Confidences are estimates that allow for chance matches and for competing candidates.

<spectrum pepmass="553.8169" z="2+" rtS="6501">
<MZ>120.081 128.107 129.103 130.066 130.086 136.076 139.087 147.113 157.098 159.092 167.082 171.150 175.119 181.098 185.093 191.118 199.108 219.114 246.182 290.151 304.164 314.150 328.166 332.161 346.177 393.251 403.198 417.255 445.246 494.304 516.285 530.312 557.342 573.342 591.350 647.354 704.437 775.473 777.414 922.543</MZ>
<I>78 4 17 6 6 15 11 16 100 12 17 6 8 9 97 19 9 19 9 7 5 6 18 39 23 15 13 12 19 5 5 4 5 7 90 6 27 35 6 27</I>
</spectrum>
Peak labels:
| m/z | ion |
|---|---|
| 120.081 | F immonium |
| 129.103 | y1-H2O |
| 130.086 | y1-NH3 |
| 147.113 | y1 |
| 157.098 | a2 |
| 167.082 | b2-H2O |
| 181.098 | int PT-H2O |
| 185.093 | b2 |
| 191.118 | int AF-CO |
| 199.108 | int PT |
| 219.114 | int AF |
| 246.182 | y2 |
| 290.151 | int AFA |
| 304.164 | a3 |
| 314.150 | b3-H2O |
| 328.166 | int PTF-H2O |
| 332.161 | b3 |
| 346.177 | int PTF |
| 393.251 | y3 |
| 403.198 | b4 |
| 445.246 | int PTFV |
| 494.304 | y4 |
| 516.285 | b5 |
| 573.342 | y5-H2O |
| 591.350 | y5 |
| 704.437 | y6 |
| 775.473 | y7 |
| 922.543 | y8 |
Best candidate: [+42.0106]-AAFALPTFVK (85%); or another sequence or form (15%)
PTMs: acetylation on the N-terminus
Formula: C55H83N11O13
Calculated monoisotopic mass: 1105.6172 Da
Mass error: +1.9 ppm
Share of listed intensity explained: 89%
Bond coverage: 8 of 9
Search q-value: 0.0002

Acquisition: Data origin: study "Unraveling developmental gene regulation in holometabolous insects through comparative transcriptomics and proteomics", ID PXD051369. The biological material was derived from Bombyx mori. Conditions of this sample: material: whole animal; time: pupa, day 3 post-pupation; stage: pupa. The digesting enzyme was trypsin. MS2 spectra: HCD, acquired on Orbitrap Exploris 480.